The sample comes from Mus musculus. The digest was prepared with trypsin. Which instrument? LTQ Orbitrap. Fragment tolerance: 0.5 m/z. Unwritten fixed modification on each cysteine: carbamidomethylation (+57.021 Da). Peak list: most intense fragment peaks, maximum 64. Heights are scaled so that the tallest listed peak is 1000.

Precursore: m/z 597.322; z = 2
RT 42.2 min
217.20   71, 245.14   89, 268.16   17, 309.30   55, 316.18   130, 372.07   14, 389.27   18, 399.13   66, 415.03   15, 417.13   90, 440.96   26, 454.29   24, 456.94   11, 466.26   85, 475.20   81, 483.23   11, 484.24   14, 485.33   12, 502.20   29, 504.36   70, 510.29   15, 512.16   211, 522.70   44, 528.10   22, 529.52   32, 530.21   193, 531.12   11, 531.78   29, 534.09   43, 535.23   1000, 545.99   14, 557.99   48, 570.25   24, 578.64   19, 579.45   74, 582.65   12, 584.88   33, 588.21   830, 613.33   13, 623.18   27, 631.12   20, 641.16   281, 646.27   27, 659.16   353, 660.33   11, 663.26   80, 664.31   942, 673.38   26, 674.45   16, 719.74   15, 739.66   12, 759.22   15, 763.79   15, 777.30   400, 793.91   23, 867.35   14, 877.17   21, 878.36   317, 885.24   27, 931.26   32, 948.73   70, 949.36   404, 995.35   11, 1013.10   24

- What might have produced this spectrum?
    MLATLEPEQR[+6.0201] (0.99)

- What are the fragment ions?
  a2 at 217.20, b2 at 245.14, y2 at 309.30, b3 at 316.18, b4-H2O at 399.13, b4 at 417.13, y8-H2O^2 at 466.26, y8^2 at 475.20, a5 at 502.20, b5-H2O at 512.16, b5 at 530.21, b5 13C at 531.12, y9^2 at 531.78, y4 at 535.23, prec-H2O^2 at 588.21, b6-H2O at 641.16, y5-H2O at 646.27, b6 at 659.16, b6 13C at 660.33, y5 at 664.31, y6 at 777.30, y7 at 878.36, b8 at 885.24, y8 at 949.36

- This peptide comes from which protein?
  Delta-1-pyrroline-5-carboxylate synthase (Aldh18a1, Q9Z110), residues 376 to 385.

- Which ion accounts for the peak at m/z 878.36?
  At m/z 878.36 the ion is y7, which denotes the last 7 residues (TLEPEQR), charge 1+.

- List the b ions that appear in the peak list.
  b2, b3, b4, b5, b6 and b8.

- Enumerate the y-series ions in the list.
  y2, y4, y5, y6, y7, y8 and y9.